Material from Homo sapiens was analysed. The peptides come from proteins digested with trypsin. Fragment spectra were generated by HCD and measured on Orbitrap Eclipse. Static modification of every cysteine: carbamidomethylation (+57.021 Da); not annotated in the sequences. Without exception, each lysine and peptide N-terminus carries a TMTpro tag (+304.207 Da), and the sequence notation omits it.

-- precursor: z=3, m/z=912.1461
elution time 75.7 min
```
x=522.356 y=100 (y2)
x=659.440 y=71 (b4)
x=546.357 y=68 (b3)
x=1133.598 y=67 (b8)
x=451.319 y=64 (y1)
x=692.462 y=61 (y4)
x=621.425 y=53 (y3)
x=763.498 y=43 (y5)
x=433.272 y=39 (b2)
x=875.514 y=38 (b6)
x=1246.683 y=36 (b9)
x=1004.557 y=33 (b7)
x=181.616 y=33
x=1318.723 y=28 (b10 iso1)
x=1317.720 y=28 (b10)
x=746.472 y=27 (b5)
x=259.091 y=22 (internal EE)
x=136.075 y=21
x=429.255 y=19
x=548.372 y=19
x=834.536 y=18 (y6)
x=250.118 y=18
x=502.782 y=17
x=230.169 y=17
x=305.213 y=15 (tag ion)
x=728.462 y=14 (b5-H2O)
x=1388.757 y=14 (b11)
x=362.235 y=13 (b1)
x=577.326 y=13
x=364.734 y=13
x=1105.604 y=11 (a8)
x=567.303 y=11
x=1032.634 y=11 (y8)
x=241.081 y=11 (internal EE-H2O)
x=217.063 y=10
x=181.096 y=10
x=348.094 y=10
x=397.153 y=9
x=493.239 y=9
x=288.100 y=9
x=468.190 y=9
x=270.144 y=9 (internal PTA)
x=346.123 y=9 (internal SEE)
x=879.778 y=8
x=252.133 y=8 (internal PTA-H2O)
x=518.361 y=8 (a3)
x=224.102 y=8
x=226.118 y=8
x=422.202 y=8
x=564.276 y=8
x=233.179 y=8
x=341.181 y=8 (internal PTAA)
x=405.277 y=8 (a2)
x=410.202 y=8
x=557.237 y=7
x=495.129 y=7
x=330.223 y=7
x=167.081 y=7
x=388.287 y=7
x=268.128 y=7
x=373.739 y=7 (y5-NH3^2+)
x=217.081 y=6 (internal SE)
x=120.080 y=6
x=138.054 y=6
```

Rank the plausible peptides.
#1 GAILSEEELAAM[Oxidation]S[Phospho]PTAAAVAK (confidence 98%)